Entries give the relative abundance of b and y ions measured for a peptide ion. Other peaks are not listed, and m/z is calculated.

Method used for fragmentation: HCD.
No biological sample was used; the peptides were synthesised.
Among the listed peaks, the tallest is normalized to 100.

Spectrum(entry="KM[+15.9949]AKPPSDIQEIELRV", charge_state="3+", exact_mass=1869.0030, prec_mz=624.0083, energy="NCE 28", peaks=[(378.707, 25, "b(7)++"), (387.271, 50, "y(3)"), (436.221, 88, "b(8)++"), (475.270, 25, "b(4)"), (492.763, 50, "b(9)++"), (516.314, 62, "y(4)"), (556.792, 50, "b(10)++"), (621.313, 62, "b(11)++"), (629.398, 75, "y(5)"), (677.855, 12, "b(12)++"), (698.378, 75, "y(12)++"), (742.377, 25, "b(13)++"), (758.441, 100, "y(6)"), (871.461, 62, "y(15)++"), (886.499, 75, "y(7)"), (999.583, 25, "y(8)")])

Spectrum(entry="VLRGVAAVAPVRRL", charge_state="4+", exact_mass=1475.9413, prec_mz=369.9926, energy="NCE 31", peaks=[(132.102, 4, "y(1)"), (320.716, 9, "y(5)++"), (356.235, 22, "y(6)++"), (369.261, 2, "b(3)"), (405.769, 38, "y(7)++"), (422.270, 50, "y(12)+++"), (426.282, 8, "b(4)"), (441.288, 46, "y(8)++"), (459.965, 100, "y(13)+++"), (476.806, 39, "y(9)++"), (525.351, 13, "b(5)"), (526.340, 6, "y(10)++"), (554.851, 7, "y(11)++"), (596.388, 8, "b(6)"), (640.425, 3, "y(5)"), (667.425, 8, "b(7)")])

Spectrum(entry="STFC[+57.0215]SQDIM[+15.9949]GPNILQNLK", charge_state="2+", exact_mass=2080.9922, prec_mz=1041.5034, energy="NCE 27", peaks=[(147.113, 9, "y(1)"), (189.087, 2, "b(2)"), (260.197, 12, "y(2)"), (336.155, 5, "b(3)"), (374.240, 27, "y(3)"), (496.186, 13, "b(4)"), (502.298, 36, "y(4)"), (583.218, 6, "b(5)"), (615.382, 41, "y(5)"), (711.277, 6, "b(6)"), (728.466, 9, "y(6)"), (750.398, 2, "y(13)++"), (826.304, 24, "b(7)"), (873.929, 8, "y(15)++"), (939.388, 9, "b(8)"), (939.562, 28, "y(8)"), (947.464, 10, "y(16)++"), (996.584, 100, "y(9)"), (1086.423, 10, "b(9)"), (1143.619, 82, "y(10)"), (1256.703, 25, "y(11)"), (1371.730, 34, "y(12)"), (1467.624, 9, "b(13)"), (1499.789, 12, "y(13)"), (1586.821, 24, "y(14)")])

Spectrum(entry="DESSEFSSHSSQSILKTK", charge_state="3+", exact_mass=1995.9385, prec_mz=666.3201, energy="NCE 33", peaks=[(147.113, 4, "y(1)"), (245.077, 79, "b(2)"), (248.160, 24, "y(2)"), (332.109, 12, "b(3)"), (376.255, 22, "y(3)"), (419.141, 1, "b(4)"), (489.340, 16, "y(4)"), (496.293, 1, "y(9)++"), (564.822, 11, "y(10)++"), (602.424, 4, "y(5)"), (608.338, 11, "y(11)++"), (651.854, 27, "y(12)++"), (689.456, 11, "y(6)"), (725.388, 48, "y(13)++"), (789.910, 20, "y(14)++"), (817.514, 5, "y(7)"), (833.426, 39, "y(15)++"), (876.942, 100, "y(16)++"), (904.546, 10, "y(8)"), (991.578, 21, "y(9)"), (1128.637, 8, "y(10)"), (1215.669, 5, "y(11)"), (1302.701, 5, "y(12)")])

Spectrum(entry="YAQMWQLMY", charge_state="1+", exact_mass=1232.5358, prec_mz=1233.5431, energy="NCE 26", peaks=[(182.081, 1, "y(1)"), (235.108, 2, "b(2)"), (313.122, 4, "y(2)"), (363.166, 39, "b(3)"), (426.206, 3, "y(3)"), (494.207, 29, "b(4)"), (554.264, 13, "y(4)"), (680.286, 53, "b(5)"), (740.344, 17, "y(5)"), (808.345, 64, "b(6)"), (871.384, 3, "y(6)"), (921.429, 100, "b(7)"), (999.443, 4, "y(7)"), (1052.469, 46, "b(8)")])

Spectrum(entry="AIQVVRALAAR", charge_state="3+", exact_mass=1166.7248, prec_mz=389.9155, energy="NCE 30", peaks=[(175.119, 7, "y(1)"), (185.128, 6, "b(2)"), (313.187, 1, "b(3)"), (317.193, 4, "y(3)"), (329.211, 3, "y(6)++"), (378.746, 7, "y(7)++"), (428.280, 24, "y(8)++"), (430.277, 2, "y(4)"), (492.309, 100, "y(9)++"), (501.314, 5, "y(5)"), (548.851, 5, "y(10)++")])

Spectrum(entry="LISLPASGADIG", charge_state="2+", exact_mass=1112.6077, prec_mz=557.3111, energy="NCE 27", peaks=[(189.123, 31, "y(2)"), (227.175, 38, "b(2)"), (304.150, 3, "y(3)"), (314.207, 31, "b(3)"), (427.292, 10, "b(4)"), (432.209, 4, "y(5)"), (519.241, 6, "y(6)"), (595.381, 9, "b(6)"), (682.413, 4, "b(7)"), (687.331, 44, "y(8)"), (739.435, 7, "b(8)"), (800.415, 3, "y(9)"), (810.472, 4, "b(9)"), (925.499, 100, "b(10)")])

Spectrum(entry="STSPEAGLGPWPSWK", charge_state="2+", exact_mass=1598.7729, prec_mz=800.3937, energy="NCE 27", peaks=[(147.113, 6, "y(1)"), (189.087, 4, "b(2)"), (276.119, 2, "b(3)"), (333.192, 6, "y(2)"), (420.224, 3, "y(3)"), (502.214, 3, "b(5)"), (517.277, 46, "y(4)"), (573.251, 4, "b(6)"), (614.311, 2, "y(11)++"), (630.273, 2, "b(7)"), (662.838, 100, "y(12)++"), (703.356, 2, "y(5)"), (706.354, 29, "y(13)++"), (743.357, 4, "b(8)"), (756.878, 6, "y(14)++"), (800.409, 38, "y(6)"), (857.430, 51, "y(7)"), (897.431, 2, "b(10)"), (970.515, 12, "y(8)"), (1027.536, 41, "y(9)"), (1083.510, 5, "b(11)"), (1098.573, 25, "y(10)"), (1227.616, 8, "y(11)"), (1267.595, 2, "b(13)"), (1324.668, 25, "y(12)"), (1411.700, 6, "y(13)")])

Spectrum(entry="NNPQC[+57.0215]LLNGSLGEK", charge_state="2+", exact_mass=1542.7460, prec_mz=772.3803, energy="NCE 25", peaks=[(147.113, 1, "y(1)"), (229.093, 11, "b(2)"), (333.177, 4, "y(3)"), (446.261, 1, "y(4)"), (590.314, 5, "y(6)"), (614.235, 1, "b(5)"), (658.337, 100, "y(12)++"), (704.357, 11, "y(7)"), (715.359, 6, "y(13)++"), (727.319, 1, "b(6)"), (817.441, 8, "y(8)"), (930.525, 5, "y(9)"), (1090.556, 9, "y(10)"), (1218.615, 3, "y(11)"), (1315.667, 16, "y(12)")])

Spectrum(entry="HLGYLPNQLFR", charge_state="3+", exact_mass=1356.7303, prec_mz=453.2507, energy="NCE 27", peaks=[(175.119, 44, "y(1)"), (251.150, 23, "b(2)"), (308.172, 10, "b(3)"), (322.187, 29, "y(2)"), (387.716, 47, "y(6)++"), (435.271, 33, "y(3)"), (471.235, 85, "b(4)"), (563.330, 29, "y(4)"), (584.319, 100, "b(5)"), (677.373, 32, "y(5)"), (774.426, 42, "y(6)")])

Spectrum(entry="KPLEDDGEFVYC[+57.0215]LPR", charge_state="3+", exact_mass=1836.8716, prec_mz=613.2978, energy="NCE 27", peaks=[(175.119, 2, "y(1)"), (272.172, 12, "y(2)"), (273.147, 3, "y(4)++"), (339.239, 1, "b(3)"), (354.679, 19, "y(5)++"), (385.256, 13, "y(3)"), (404.213, 4, "y(6)++"), (442.703, 4, "b(8)++"), (468.282, 2, "b(4)"), (477.747, 3, "y(7)++"), (516.238, 6, "b(9)++"), (545.286, 44, "y(4)"), (565.772, 2, "b(10)++"), (583.309, 2, "b(5)"), (698.336, 3, "b(6)"), (708.350, 100, "y(5)"), (755.357, 6, "b(7)"), (807.418, 23, "y(6)"), (884.400, 42, "b(8)"), (954.487, 7, "y(7)"), (1031.468, 47, "b(9)"), (1130.536, 18, "b(10)"), (1293.600, 3, "b(11)")])